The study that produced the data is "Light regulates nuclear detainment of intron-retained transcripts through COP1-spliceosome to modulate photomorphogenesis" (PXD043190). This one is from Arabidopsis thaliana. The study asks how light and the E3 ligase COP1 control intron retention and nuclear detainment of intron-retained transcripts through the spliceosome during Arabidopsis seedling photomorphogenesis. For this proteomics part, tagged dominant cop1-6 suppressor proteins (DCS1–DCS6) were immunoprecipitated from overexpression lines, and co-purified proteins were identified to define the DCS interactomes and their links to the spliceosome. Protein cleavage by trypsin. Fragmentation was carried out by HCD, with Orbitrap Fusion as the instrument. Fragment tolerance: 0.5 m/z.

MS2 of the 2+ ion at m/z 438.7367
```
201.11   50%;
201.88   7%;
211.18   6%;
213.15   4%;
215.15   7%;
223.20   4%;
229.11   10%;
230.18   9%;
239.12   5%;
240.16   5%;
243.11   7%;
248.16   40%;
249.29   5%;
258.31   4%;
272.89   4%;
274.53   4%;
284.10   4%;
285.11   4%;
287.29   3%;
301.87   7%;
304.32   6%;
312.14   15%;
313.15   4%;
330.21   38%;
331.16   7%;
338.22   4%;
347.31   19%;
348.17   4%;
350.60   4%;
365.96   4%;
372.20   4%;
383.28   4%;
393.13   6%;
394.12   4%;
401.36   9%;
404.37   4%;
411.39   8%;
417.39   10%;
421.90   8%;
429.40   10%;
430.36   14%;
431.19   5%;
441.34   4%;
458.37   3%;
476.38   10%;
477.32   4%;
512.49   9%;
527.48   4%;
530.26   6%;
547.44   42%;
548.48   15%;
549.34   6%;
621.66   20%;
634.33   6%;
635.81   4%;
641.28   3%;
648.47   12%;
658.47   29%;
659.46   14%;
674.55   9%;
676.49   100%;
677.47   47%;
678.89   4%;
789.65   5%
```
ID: SLEAEVTK
How sure: secure
Modifications: none; Formula: C37H65N9O15; Calculated mass: 875.4600 Da; Mass error: -1.3 ppm; Explained intensity: 59%; Bond coverage: 5 of 7; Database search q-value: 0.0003
Ion assignments:
201.11 b2
248.16 y2
312.14 b3-H2O
330.21 b3
347.31 y3
383.28 b4-H2O
401.36 b4
458.37 y4-H2O
476.38 y4
477.32 y4 isotope
530.26 b5
547.44 y5
548.48 y5 isotope
658.47 y6-H2O
676.49 y6
677.47 y6 isotope